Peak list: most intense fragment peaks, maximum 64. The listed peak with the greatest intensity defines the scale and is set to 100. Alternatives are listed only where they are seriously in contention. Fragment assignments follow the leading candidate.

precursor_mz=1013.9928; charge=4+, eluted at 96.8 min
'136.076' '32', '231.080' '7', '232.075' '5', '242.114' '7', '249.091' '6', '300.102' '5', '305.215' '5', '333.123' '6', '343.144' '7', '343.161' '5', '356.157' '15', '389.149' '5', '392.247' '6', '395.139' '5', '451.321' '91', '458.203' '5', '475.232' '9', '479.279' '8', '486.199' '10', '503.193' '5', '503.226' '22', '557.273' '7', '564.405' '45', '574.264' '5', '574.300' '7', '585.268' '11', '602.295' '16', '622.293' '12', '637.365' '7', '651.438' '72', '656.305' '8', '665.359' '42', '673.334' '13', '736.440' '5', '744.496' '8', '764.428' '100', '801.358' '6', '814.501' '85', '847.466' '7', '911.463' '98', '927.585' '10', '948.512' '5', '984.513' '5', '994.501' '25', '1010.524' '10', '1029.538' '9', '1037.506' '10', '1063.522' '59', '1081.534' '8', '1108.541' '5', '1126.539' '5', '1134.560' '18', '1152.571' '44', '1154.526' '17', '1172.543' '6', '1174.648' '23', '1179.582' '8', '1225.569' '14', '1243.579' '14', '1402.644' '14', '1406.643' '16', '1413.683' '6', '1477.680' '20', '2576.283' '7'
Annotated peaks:
mz,ion
136.076,Y immonium
231.080,M(+15.99)T-H2O internal
232.075,C(+57.02)A internal
242.114,PSG internal
249.091,M(+15.99)T internal
305.215,whole tag
333.123,TC(+57.02)A internal
343.161,LDN internal
356.157,PSGN internal
392.247,b_1
395.139,C(+57.02)AY internal
451.321,y_1
479.279,b_2
503.193,DNIC(+57.02) internal
503.226,PSGNF internal
564.405,y_2
602.295,PSGNFV internal
637.365,a_3
651.438,y_3
665.359,b_3
764.428,b_4
814.501,y_4
847.466,b_5-CH4SO
911.463,b_5
927.585,y_5
948.512,b_6-CH4SO
994.501,b_6-H2O
1108.541,b_7-CH4SO
1154.526,b_7-H2O
1172.543,b_7
1174.648,y_7
1179.582,b_8-CH4SO
1225.569,b_8-H2O
1243.579,b_8
1406.643,b_9
1413.683,b_10-CH4SO
1477.680,b_10
2576.283,y_21
Plausible peptides:
#1 (+304.21)-SSWVM(+15.99)TC(+57.02)AYAPSGNFVAC(+57.02)GGLDNIC(+57.02)SIYSLK(+304.21) (99%)
PTMs: a TMTpro tag on the N-terminus, oxidation on M5, carbamidomethylation on C7, carbamidomethylation on C18, carbamidomethylation on C25 and a TMTpro tag on K31; Elemental formula: C165[13C]14H276N40[15N]4O54S4; Monoisotopic mass: 4051.9437 Da; Precursor error: -0.4 ppm; Explained intensity: 74%; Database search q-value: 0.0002

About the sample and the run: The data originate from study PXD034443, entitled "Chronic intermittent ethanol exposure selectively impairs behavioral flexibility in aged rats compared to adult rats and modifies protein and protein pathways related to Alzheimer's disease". Organism(s): Rattus norvegicus. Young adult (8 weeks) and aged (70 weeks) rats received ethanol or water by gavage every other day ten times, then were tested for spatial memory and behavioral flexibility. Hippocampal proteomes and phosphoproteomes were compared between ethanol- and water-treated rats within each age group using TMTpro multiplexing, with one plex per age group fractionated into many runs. Digestion of the proteins employed trypsin. MS used: Q Exactive HF.